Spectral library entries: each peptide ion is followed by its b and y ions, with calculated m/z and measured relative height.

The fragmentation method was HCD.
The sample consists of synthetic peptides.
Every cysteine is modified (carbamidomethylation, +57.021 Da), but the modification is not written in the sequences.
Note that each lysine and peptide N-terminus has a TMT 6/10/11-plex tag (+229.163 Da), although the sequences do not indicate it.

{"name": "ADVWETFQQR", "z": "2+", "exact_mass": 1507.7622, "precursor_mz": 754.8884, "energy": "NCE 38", "Mz": [416.234, 175.119, 830.425, 1093.542, 515.303, 679.352, 701.382, 301.207, 994.474, 931.472, 1208.569, 303.178, 1078.541, 808.395, 1334.658, 1206.599, 431.236, 578.305], "h": [999, 639, 480, 470, 400, 320, 310, 290, 280, 270, 200, 110, 110, 100, 90, 70, 60, 60], "label": ["b2", "y1", "b5", "y8", "b3", "y5", "b4", "b1", "y7", "b6", "y9", "y2", "b7", "y6", "b9", "b8", "y3", "y4"]}

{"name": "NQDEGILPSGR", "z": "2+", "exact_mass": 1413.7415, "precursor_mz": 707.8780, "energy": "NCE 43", "Mz": [773.363, 587.299, 416.225, 828.457, 886.447, 175.119, 344.213, 699.415, 716.341, 472.272, 529.309, 999.531, 232.140, 943.484, 319.172, 642.393, 1071.543], "h": [999, 719, 709, 569, 519, 509, 450, 450, 260, 210, 210, 170, 130, 110, 60, 60, 50], "label": ["b5", "b3", "y4", "y8", "b6", "y1", "b1", "y7", "b4", "b2", "y5", "b7", "y2", "y9", "y3", "y6", "y10"]}

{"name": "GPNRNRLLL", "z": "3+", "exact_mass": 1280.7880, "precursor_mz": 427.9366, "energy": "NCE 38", "Mz": [287.192, 132.102, 498.287, 327.698, 384.719, 628.414, 384.244, 245.186, 462.770, 514.371, 768.431, 519.312, 654.388], "h": [999, 384, 384, 230, 230, 205, 179, 154, 102, 77, 77, 51, 51], "label": ["b1", "y1", "b3", "b4(2+)", "b5(2+)", "y5", "b2", "y2", "b6(2+)", "y4", "b5", "b7(2+)", "b4"]}

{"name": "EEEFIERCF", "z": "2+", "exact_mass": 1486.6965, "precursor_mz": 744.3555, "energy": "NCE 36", "Mz": [764.366, 617.298, 877.450, 1006.493, 1129.498, 581.801, 482.218, 871.413, 488.255, 326.117, 1000.456, 359.213, 724.345, 611.261, 166.086], "h": [999, 649, 500, 380, 330, 320, 300, 280, 240, 230, 230, 220, 150, 80, 50], "label": ["b4", "b3", "b5", "b6", "y8", "b7(2+)", "y3", "y6", "b2", "y2", "y7", "b1", "y5", "y4", "y1"]}

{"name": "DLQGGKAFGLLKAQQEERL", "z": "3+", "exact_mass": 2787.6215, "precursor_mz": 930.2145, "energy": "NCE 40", "Mz": [345.197, 458.281, 417.246, 288.203, 586.340, 666.887, 873.442, 529.324, 1230.700, 638.377, 802.405, 564.843, 643.361, 723.429, 1057.641, 672.396, 700.383, 1222.723, 1343.784, 546.288, 674.347, 958.600, 1128.678, 1166.181, 1513.890, 757.449, 779.971, 866.501, 1102.152, 1186.699, 1251.220, 1731.995, 132.102, 615.854, 1073.641, 1275.746, 1332.768, 1445.852, 1660.958, 830.983, 1045.130], "h": [999, 290, 250, 230, 200, 110, 110, 90, 80, 70, 70, 60, 60, 60, 60, 50, 50, 50, 50, 40, 40, 40, 40, 40, 40, 30, 30, 30, 30, 30, 30, 30, 20, 20, 20, 20, 20, 20, 20, 10, 10], "label": ["b1", "b2", "y3", "y2", "b3", "b9(2+)", "y7", "b6(2+)", "y8", "b8(2+)", "y6", "b7(2+)", "b4", "b10(2+)", "b6", "y9(2+)", "b5", "y18(2+)", "y9", "y4", "y5", "b12(2+)", "b7", "y17(2+)", "y11", "y11(2+)", "b11(2+)", "y13(2+)", "y16(2+)", "b16(2+)", "b17(2+)", "y13", "y1", "y8(2+)", "y15(2+)", "b8", "b9", "b10", "y12", "y12(2+)", "y14(2+)"]}

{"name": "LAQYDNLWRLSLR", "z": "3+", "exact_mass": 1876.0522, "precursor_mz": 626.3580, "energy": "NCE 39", "Mz": [529.317, 175.119, 542.350, 414.291, 343.254, 820.440, 488.319, 375.235, 767.910, 934.483, 795.435, 288.203, 705.413, 851.978, 415.753, 472.295, 695.377, 1047.567, 668.362, 732.391, 322.714, 586.830, 751.919, 830.500, 1057.626], "h": [999, 749, 400, 310, 300, 270, 210, 140, 110, 110, 90, 70, 60, 60, 50, 50, 50, 40, 30, 30, 20, 20, 10, 10, 10], "label": ["y8(2+)", "y1", "b3", "b2", "b1", "b5", "y4", "y3", "y12(2+)", "b6", "b11(2+)", "y2", "b4", "b12(2+)", "y6(2+)", "y7(2+)", "b9(2+)", "b7", "y10(2+)", "y11(2+)", "y5(2+)", "y9(2+)", "b10(2+)", "y6", "y8"]}

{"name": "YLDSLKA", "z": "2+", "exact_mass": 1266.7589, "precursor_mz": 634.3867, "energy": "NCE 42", "Mz": [621.345, 393.234, 647.429, 708.377, 447.313, 506.318, 762.456, 875.540, 821.461, 560.397, 589.863], "h": [999, 719, 609, 480, 420, 250, 240, 220, 200, 150, 90], "label": ["b3", "b1", "y4", "b4", "y2", "b2", "y5", "y6", "b5", "y3", "b6(2+)"]}

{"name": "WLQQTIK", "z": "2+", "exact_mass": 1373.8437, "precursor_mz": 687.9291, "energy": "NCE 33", "Mz": [416.250, 376.276, 529.334, 959.609, 846.525, 657.392, 590.407, 718.466, 489.360, 886.498, 785.451, 999.582], "h": [999, 859, 669, 619, 529, 509, 450, 450, 300, 290, 270, 220], "label": ["b1", "y1", "b2", "y6", "y5", "b3", "y3", "y4", "y2", "b5", "b4", "b6"]}